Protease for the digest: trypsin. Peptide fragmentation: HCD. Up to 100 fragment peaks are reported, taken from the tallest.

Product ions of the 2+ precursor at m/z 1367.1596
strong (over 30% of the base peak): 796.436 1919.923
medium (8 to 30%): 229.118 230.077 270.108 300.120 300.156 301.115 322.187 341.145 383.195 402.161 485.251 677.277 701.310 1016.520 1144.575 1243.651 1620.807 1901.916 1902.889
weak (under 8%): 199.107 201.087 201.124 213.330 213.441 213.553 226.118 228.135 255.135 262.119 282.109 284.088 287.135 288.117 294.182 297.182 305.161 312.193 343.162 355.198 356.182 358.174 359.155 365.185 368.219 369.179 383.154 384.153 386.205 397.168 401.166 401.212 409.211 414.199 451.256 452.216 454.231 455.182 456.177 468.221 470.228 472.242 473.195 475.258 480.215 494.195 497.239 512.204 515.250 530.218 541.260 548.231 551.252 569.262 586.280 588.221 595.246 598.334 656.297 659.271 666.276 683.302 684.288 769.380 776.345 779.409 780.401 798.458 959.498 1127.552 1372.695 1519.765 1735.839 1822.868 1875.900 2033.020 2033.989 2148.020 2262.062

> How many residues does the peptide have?
Residue count: 24.

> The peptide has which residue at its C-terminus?
Residue: arginine (R).

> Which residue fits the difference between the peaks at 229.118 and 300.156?
Here the gap is 71.038, a match for alanine (A) with its residue mass of 71.037.

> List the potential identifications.
LDATANDIPSDTFEVQGYPTLYFR
Match confidence: high, 99%

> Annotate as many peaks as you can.
- 1919.92: y16
- 796.44: y6
- 1620.81: y13
- 301.12: int(AND)
- 402.16: int(TAND)
- 229.12: b2
- 1016.52: y8
- 1144.58: y9
- 270.11: int(DAT-H2O)
- 1243.65: y10
- 300.16: b3
- 383.20: b4-H2O
- 230.08: int(ND)
- 1902.89: y16-NH3
- 701.31: b7
- 485.25: y3
- 300.12: int(PSD)
- 322.19: y2
- 1901.92: y16-H2O
- 677.28: int(PSDTFE)
- 343.16: int(NDI)
- 201.12: a2
- 288.12: int(DAT)
- 959.50: y7
- 684.29: b7-NH3
- 683.30: b7-H2O
- 454.23: b5-H2O
- 779.41: y6-NH3
- 1372.70: y11
- 1735.84: y14
- 359.16: int(DATA)
- 1519.77: y12
- 1822.87: y15
- 2033.02: y17
- 414.20: int(ANDI)
- 1127.55: y9-NH3
- 569.26: b6-NH3
- 472.24: b5
- 586.28: b6
- 287.14: int(TAN)
- 598.33: y4
- 468.22: y3-NH3
- 401.17: int(PSDT)
- 305.16: y2-NH3
- 199.11: int(PT)
- 312.19: int(PTL)
- 228.14: int(VQ)
- 294.18: int(PTL-H2O)
- 475.26: int(YPTL)
- 358.17: int(ATAN)
- 2148.02: y18
- 282.11: int(PSD-H2O)
- 2262.06: y19

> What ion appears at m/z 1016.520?
m/z 1016.520 is identified as y8, representing the last 8 residues (GYPTLYFR), charge 1+.

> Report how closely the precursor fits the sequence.
The m/z calculates to 1367.1558, so the error is +2.8 ppm.